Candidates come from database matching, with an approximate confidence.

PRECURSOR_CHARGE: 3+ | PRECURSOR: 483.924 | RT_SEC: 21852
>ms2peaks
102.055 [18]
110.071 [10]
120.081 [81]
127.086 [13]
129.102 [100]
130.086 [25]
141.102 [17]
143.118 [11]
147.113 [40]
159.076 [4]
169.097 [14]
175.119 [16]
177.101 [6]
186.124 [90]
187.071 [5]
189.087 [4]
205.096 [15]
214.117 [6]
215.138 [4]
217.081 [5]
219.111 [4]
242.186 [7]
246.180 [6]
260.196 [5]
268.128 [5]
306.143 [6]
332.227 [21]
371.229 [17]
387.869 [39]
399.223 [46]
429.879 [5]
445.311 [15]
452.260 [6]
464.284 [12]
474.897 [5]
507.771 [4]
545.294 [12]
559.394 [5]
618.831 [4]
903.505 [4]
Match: NVFGETDEIIGKK 99%
PTMs: none
Elemental formula: C64H104N16O22
Calculated mass: 1448.7511 Da
Backbone bonds with an ion: 6 of 12
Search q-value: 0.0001
From protein: Triosephosphate isomerase (TRIADDRAFT_38509, B3SCI7)
Position in protein: 100-112
Neutral mass: 1448.750 Da
Marked peaks: 129.102 y1-H2O, 186.124 a2, 120.081 imm F, 147.113 y1, 130.086 y1-NH3, 332.227 y3, 102.055 imm E, 445.311 y4, 205.096 FG internal, 545.294 y10^2+, 452.260 y8^2+, 214.117 b2, 177.101 FG-CO internal, 217.081 TD internal, 187.071 GE internal, 903.505 y8, 618.831 y11^2+, 507.771 y9-H2O^2+, 159.076 GE-CO internal, 189.087 TD-CO internal

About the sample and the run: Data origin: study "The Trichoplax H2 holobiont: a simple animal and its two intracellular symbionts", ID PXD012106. Taxon: Trichoplax sp. H2. Experimental condition: material: whole animals. Peptides were generated by digestion with trypsin. Precursors were fragmented using HCD; instrument: Q Exactive.